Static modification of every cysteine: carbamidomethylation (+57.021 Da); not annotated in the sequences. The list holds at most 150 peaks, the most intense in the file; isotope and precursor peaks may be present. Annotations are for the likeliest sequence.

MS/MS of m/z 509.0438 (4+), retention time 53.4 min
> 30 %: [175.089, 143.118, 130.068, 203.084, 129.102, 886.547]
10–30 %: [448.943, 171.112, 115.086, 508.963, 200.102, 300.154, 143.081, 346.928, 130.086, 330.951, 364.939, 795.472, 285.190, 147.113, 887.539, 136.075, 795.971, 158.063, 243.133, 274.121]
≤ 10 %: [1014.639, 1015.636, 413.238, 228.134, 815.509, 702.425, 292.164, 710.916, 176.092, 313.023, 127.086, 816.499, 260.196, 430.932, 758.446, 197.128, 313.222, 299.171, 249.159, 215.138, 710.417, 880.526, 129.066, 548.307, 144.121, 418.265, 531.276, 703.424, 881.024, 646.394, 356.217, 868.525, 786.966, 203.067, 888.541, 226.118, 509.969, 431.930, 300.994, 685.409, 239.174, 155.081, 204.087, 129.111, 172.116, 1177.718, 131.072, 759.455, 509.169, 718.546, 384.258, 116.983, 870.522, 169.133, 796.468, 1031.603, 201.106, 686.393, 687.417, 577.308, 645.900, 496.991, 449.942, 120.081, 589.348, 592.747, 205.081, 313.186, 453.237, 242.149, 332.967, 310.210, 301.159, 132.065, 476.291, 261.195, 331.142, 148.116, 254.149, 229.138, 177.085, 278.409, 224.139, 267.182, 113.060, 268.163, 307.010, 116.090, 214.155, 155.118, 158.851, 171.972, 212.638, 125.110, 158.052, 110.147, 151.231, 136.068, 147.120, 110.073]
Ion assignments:
y1 147.113
y2 260.196
y4 418.265
y6 702.425
y7 815.509
y8 886.547
y9 1014.639
y10^2+ 589.348
y11^2+ 645.900
y11^3+ 430.932
y12^2+ 710.417
y14^2+ 795.472
y16^2+ 880.526
b2 203.084
b3 274.121
b4 331.142
y1-18 129.102
y1-17 130.086
y13-17^2+ 758.446
y14-17^2+ 786.966
a2 175.089
int AAG 200.102
int GIG 228.134
int AGI 242.149
int AGIG 299.171
int GLE 300.154
int AIQ 313.186
int KAI 313.222
int LEL 356.217
int IGLE 413.238
imm(Y) 136.075
y1 isotope 148.116
a2 isotope 176.092
int AAG isotope 201.106
b2 isotope 204.087
int GIG isotope 229.138
int GLE isotope 301.159
y6 isotope 703.424
y14^2+ isotope 795.971
y14^2+ 2nd isotope 796.468
y16^2+ isotope 881.024
y9 isotope 1015.636
Best hit: MAAGIGLELYKAIQRGTIK
Probability: 0.99
PTMs: none | Monoisotopic mass: 2032.1503 Da | Precursor error: -2.1 ppm | Cleavages seen: 14 of 18 | Protein: Retinoid-inducible serine carboxypeptidase (SCPEP1, Q9HB40) | Order not shown by the fragments: M1-A2, G6-L7, Q14-R15, G16-T17

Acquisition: The sample is from Homo sapiens. Protein digestion was performed with trypsin. Peptides were fragmented with HCD.